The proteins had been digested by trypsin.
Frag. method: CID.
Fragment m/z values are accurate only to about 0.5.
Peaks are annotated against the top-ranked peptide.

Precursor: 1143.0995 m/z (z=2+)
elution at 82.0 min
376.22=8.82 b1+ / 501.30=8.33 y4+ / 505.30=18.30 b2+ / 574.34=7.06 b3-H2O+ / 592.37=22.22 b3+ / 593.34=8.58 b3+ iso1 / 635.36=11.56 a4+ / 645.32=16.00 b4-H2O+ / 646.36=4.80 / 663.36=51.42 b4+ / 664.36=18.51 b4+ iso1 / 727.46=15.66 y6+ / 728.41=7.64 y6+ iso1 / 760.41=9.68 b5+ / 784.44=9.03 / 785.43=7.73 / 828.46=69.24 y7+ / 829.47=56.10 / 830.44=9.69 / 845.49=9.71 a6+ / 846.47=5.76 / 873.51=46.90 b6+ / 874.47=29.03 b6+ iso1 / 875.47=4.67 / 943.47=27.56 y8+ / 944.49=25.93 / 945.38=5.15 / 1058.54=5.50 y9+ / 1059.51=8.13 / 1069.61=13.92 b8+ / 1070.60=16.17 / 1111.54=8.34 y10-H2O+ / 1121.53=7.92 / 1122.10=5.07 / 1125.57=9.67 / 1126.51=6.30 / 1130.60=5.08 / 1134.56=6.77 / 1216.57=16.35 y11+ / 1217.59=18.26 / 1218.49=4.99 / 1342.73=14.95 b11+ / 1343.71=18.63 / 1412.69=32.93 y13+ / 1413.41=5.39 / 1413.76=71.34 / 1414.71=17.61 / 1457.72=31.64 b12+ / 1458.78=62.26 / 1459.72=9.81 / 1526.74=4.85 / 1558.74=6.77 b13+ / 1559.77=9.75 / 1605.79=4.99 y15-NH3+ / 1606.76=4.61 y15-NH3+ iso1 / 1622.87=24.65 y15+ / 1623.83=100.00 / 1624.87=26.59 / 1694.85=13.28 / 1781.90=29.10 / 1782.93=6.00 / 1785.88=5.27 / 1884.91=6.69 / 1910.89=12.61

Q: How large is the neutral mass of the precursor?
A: Using (m/z − 1.00728) × 2, the mass is 2284.184 Da.

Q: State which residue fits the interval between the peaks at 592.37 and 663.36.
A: The step is 70.99; alanine (A) has residue mass 71.04 and matches it.

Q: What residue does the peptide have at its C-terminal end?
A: Arginine (R)

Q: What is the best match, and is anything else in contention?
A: (+304.21)-AESAPLPVSADDTPEVLNR
Probability: 99%

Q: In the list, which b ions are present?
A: b1, b2, b3, b4, b5, b6, b8, b11, b12 and b13.

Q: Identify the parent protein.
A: Phosphatidate cytidylyltransferase 2 (CDS2, O95674), residues 39 to 57.

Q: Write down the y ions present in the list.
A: y4, y6, y7, y8, y9, y11, y13 and y15.